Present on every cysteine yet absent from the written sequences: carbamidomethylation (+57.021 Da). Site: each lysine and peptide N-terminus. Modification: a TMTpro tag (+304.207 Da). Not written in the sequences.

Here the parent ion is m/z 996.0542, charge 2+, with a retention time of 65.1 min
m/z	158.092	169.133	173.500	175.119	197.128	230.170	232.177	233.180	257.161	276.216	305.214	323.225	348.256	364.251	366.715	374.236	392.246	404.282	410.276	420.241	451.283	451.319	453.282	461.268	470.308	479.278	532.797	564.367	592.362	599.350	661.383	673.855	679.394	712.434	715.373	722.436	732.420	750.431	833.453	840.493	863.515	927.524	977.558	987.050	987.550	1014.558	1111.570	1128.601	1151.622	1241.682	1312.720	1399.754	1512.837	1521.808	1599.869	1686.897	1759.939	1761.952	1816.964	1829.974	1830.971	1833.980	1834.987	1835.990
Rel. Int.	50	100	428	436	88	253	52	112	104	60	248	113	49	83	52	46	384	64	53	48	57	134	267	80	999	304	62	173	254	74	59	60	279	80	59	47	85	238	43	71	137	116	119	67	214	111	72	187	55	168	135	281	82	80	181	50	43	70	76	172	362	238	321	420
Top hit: SSISALNSSQLEPVVR
Match probability: 0.99
Error: -4.1 ppm | Intensity explained: 66% | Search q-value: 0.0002 | Measured neutral mass: 1990.094 Da | Order not shown by the fragments: P13-V15
Fragment matches:
ion	m/z
y1-NH3	158.09
int. PV-CO	169.13
y1	175.12
int. PV	197.13
y2-NH3	257.16
tag ion	305.21
a1	364.25
b1	392.25
a2	451.28
y4-NH3	453.28
b2-H2O	461.27
y4	470.31
b2	479.28
a3	564.37
b3	592.36
y5	599.35
b4-H2O	661.38
b4	679.39
y6	712.43
a5	722.44
b5-H2O	732.42
b5	750.43
y7	840.49
b6	863.52
y8	927.52
b7	977.56
p-H2O^2	987.05
p-NH3^2	987.55
y9	1014.56
y10-NH3	1111.57
y10	1128.60
b9	1151.62
y11	1241.68
y12	1312.72
y13	1399.75
y14	1512.84
b12	1521.81
y15	1599.87

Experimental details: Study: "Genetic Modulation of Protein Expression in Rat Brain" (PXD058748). Sampled organism(s): Rattus norvegicus. Conditions of this sample: material: whole brain. Protease: trypsin. Run on Orbitrap Fusion, fragmented with HCD.